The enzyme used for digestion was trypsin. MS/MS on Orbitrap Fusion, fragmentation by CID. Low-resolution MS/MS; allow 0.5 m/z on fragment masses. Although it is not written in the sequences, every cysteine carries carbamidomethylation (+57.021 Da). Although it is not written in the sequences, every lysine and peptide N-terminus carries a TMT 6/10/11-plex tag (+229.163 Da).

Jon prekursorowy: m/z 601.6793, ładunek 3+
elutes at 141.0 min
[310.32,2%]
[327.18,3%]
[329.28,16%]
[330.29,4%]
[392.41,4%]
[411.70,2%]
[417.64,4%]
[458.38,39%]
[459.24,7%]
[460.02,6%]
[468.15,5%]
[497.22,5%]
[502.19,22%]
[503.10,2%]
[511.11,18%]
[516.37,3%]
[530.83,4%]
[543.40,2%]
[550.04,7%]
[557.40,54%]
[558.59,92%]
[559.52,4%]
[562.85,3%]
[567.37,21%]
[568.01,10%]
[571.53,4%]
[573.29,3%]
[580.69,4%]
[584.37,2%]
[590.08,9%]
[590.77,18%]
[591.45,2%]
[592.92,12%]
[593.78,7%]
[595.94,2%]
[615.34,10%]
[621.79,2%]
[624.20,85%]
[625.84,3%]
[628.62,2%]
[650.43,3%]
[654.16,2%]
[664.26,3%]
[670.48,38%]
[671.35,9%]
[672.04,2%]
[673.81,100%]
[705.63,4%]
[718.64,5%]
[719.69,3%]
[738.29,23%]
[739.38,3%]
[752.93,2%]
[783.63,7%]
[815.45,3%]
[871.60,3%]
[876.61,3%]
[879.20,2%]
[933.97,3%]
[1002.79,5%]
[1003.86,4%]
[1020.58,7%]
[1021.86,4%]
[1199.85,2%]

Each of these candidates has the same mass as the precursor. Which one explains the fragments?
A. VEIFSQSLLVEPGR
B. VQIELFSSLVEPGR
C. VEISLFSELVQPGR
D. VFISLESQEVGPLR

A - VEIFSQSLLVEPGR. In terms of matched b and y ions, the counts are 13 for A, 6 for B, 7 for C and 4 for D.

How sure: 0.99
Explained peaks:
673.81  y12++ or b10++
558.59  b8-H2O++
624.20  b9++
557.40  y5
458.38  b2 or y4
670.48  y6
738.29  b11++ or y13++
502.19  b7-H2O++
567.37  b8++
511.11  b7++
329.28  y3 or b1
615.34  b9-H2O++ or b9-NH3++
671.35  y6 M+1
783.63  y7
1020.58  b7
718.64  b4
392.41  y7++
571.53  b3
719.69  b4 M+1